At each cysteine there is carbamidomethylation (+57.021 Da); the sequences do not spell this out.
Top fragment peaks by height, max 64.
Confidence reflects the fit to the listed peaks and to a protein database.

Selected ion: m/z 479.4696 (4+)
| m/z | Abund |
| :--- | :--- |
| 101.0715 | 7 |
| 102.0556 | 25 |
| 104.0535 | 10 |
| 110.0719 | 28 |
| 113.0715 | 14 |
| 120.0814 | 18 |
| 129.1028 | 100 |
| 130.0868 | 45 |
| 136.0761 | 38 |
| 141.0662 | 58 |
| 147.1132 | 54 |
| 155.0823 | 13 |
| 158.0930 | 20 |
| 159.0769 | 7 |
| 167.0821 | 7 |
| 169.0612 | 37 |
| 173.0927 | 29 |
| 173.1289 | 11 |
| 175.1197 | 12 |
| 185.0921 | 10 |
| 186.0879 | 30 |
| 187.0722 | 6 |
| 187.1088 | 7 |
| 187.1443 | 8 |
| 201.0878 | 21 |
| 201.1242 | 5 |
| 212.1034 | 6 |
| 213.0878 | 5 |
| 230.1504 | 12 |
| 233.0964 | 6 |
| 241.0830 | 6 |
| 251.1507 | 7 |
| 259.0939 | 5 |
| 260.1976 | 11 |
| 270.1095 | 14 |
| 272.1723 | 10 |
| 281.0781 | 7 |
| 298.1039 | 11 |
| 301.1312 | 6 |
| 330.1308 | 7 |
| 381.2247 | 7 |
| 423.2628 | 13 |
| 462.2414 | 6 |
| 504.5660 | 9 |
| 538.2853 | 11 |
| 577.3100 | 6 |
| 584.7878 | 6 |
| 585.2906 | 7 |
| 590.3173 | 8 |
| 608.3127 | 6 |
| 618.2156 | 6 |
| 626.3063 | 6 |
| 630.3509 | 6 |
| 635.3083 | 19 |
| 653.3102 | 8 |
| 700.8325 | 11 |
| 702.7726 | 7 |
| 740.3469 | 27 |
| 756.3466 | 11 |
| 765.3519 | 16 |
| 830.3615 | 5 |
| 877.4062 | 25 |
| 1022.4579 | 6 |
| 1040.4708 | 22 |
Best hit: ANAEEMTKYHSDDYIK
Certainty: confident
Modifications: none; Bonds covered: 13 of 15; From protein: Histone deacetylase 1 (HDAC1, Q13547); Residues: 59-74
Peak labels: y1-H2O (129.1028); y1 (147.1132); y1-NH3 (130.0868); imm(Y) (136.0761); b2-NH3 (169.0612); b2 (186.0879); int. AE-CO (173.0927); imm(H) (110.0719); y6 (740.3469); imm(E) (102.0556); y7 (877.4062); y8 (1040.4708); int. AE (201.0878); a2 (158.0930); y10 2+ (635.3083); y12 2+ (765.3519); y3 (423.2628); int. TK (230.1504); y11 2+ (700.8325); y4 (538.2853); y12-H2O 2+ (756.3466); y2 (260.1976); imm(M) (104.0535); y5 (653.3102); y9 2+ 13C (585.2906); int. AEE (330.1308); y10-H2O 2+ (626.3063); int. YH (301.1312); y9 2+ (584.7878); int. MT (233.0964); int. EE-H2O (241.0830); y8-H2O (1022.4579); int. EE (259.0939)

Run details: organism=Homo sapiens. Sample details: material: cell line; strain: PEO1. The protease here was trypsin. Ions fragmented via HCD.